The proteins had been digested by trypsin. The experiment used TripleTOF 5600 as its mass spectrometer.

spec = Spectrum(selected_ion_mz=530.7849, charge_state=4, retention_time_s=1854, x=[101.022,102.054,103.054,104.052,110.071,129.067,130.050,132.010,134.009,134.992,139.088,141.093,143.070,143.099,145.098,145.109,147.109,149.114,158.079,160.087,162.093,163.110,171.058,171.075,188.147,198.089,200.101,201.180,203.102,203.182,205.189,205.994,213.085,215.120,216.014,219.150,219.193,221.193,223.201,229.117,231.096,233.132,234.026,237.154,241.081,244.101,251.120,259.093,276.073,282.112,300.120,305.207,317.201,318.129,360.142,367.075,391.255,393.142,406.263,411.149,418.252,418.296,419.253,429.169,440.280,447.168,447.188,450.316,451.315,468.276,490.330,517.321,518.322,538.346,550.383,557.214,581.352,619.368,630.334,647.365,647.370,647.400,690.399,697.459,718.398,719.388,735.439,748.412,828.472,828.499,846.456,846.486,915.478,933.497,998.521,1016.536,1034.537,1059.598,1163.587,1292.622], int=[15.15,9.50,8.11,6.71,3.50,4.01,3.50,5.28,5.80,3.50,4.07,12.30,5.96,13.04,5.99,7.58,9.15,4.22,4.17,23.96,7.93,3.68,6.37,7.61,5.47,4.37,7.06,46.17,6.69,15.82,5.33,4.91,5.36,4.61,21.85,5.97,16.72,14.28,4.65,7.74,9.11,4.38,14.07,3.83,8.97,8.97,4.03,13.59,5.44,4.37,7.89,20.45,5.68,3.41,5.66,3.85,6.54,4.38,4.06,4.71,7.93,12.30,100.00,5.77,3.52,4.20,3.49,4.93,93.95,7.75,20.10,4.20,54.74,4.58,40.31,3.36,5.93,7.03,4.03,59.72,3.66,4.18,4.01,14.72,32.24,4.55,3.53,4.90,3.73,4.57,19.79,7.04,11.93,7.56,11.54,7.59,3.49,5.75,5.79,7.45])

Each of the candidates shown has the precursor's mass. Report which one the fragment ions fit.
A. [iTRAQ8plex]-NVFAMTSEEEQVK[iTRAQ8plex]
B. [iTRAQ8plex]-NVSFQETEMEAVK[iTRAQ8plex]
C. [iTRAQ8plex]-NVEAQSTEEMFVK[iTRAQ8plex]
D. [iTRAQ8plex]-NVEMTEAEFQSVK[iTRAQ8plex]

C, [iTRAQ8plex]-NVEAQSTEEMFVK[iTRAQ8plex]. Per candidate, the matched b and y ions number 4 for A, 4 for B, 13 for C and 5 for D.

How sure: very strong, 99%
Explained peaks: {"102.054": "imm(E)", "104.052": "imm(M)", "200.101": "int AQ", "203.102": "int TE-CO", "213.085": "int TE-H2O", "229.117": "int VE", "231.096": "int TE", "241.081": "int EE-H2O", "259.093": "int EE", "300.120": "int STE-H2O", "318.129": "int STE", "391.255": "a1", "419.253": "b1", "447.168": "int STEE", "451.315": "y1", "490.330": "a2", "518.322": "b2", "550.383": "y2", "619.368": "a3", "630.334": "b3-NH3", "647.365": "b3", "697.459": "y3", "718.398": "b4", "828.499": "y4", "846.456": "b5", "915.478": "b6-H2O", "933.497": "b6", "1016.536": "b7-H2O", "1034.537": "b7", "1163.587": "b8", "1292.622": "b9"}